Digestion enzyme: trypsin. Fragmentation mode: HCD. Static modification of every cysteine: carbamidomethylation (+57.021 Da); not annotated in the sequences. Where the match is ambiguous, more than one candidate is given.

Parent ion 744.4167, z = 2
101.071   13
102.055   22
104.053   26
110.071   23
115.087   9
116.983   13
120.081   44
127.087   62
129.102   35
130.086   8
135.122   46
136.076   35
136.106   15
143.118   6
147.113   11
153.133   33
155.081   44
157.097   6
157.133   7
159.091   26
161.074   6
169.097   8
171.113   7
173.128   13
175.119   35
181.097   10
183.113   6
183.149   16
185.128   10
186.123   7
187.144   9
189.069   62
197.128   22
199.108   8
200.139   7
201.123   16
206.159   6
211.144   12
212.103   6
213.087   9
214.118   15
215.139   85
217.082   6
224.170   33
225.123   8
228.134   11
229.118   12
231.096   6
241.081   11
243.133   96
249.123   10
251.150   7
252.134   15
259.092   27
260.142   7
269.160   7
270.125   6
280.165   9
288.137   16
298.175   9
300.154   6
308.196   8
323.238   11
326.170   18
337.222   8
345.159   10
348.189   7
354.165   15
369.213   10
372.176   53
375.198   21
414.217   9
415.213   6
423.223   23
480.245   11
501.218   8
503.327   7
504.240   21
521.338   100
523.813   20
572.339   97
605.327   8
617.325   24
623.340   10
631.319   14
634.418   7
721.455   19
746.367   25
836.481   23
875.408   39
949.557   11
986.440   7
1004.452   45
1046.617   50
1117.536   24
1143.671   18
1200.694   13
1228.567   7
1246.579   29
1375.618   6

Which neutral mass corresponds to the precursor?
The expression (m/z − 1.00728) × 2 evaluates to 1486.819 Da.

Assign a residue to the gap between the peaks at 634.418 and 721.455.
The gap comes to 87.037. The residue that fits is serine (S), residue mass 87.032.

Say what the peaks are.
  153.133 y1
  224.170 y2
  323.238 y3
  521.338 y5
  634.418 y6
  721.455 y7
  836.481 y8
  949.557 y9
  1046.617 y10
  523.813 y10^2
  1143.671 y11
  572.339 y11^2
  1200.694 y12
  189.069 b2
  288.137 b3
  345.159 b4
  135.122 y1-H2O
  136.106 y1-NH3
  206.159 y2-H2O
  503.327 y5-H2O
  270.125 b3-H2O
  161.074 a2
  260.142 a3
  214.118 int(GVG)
  252.134 int(GPP)
  280.165 int(SIP-H2O)
  298.175 int(SIP)
  308.196 int(PPL)
  326.170 int(PLD)
  369.213 int(PTVA)
  423.223 int(PPLD)
  623.340 int(PPLDSI)
  104.053 Imm-M

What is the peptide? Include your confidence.
1) MGVGPPLDSIPTVAK(+6.02) [99%]

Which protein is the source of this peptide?
Titin (Ttn, A2ASS6), residues 19473 to 19487.

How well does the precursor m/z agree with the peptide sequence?
Referenced to the computed m/z of 744.4153, the error is +1.9 ppm.